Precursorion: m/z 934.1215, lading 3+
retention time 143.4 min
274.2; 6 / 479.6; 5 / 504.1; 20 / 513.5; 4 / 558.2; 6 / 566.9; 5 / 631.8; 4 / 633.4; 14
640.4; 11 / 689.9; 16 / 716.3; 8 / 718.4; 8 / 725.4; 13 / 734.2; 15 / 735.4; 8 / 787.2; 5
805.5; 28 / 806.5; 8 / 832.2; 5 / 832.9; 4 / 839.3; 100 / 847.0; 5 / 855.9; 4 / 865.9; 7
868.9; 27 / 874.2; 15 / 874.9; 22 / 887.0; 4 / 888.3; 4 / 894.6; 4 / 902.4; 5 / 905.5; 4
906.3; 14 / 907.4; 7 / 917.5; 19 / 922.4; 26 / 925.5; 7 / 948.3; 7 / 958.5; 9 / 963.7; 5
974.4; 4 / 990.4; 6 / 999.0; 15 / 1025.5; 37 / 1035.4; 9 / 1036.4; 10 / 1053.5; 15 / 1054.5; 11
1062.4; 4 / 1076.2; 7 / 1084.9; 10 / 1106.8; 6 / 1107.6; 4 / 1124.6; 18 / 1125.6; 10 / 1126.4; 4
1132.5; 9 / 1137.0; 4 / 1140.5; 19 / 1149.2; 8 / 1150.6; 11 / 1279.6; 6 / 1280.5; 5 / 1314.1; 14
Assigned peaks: 274.2 -> y2, 504.1 -> y4, 633.4 -> y5, 640.4 -> b10^2, 716.3 -> y6-H2O or b12-H2O^2, 725.4 -> b12^2, 734.2 -> y6, 735.4 -> y6+i, 805.5 -> y7, 806.5 -> y7+i, 839.3 -> b14^2, 874.9 -> b15^2, 906.3 -> y8, 907.4 -> y8+i, 974.4 -> b7, 999.0 -> b17^2, 1025.5 -> b18-H2O^2, 1035.4 -> y9-H2O, 1036.4 -> y9-NH3, 1053.5 -> y9, 1054.5 -> y9+i, 1084.9 -> b19^2, 1124.6 -> y10, 1125.6 -> y10+i, 1132.5 -> b9, 1149.2 -> b20^2, 1150.6 -> y21^2, 1279.6 -> b10, 1280.5 -> b10+i, 1314.1 -> b23^2
Shortlist:
- (+229.16)-AAEEENTSAFVANIAFTATEDDVR (prob. 99%)
Molecular formula: C117[13C]4H187N30[15N]O45; Theoretical neutral mass: 2799.3402 Da; Matched intensity: 63%; Cleavages seen: 14 of 23; Observed mass: 2799.343 Da

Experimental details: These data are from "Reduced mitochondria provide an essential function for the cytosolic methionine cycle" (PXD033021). The sample derives from Paratrimastix pyriformis. Recorded for this sample: material: cells; tmt channels: differential centrifugation subcellular fractions (LOPIT). The digesting enzyme was trypsin. Mass spectrometer: Orbitrap Fusion. Fragmentation method: CID. The fragment scans are low resolution (about ±0.5 m/z).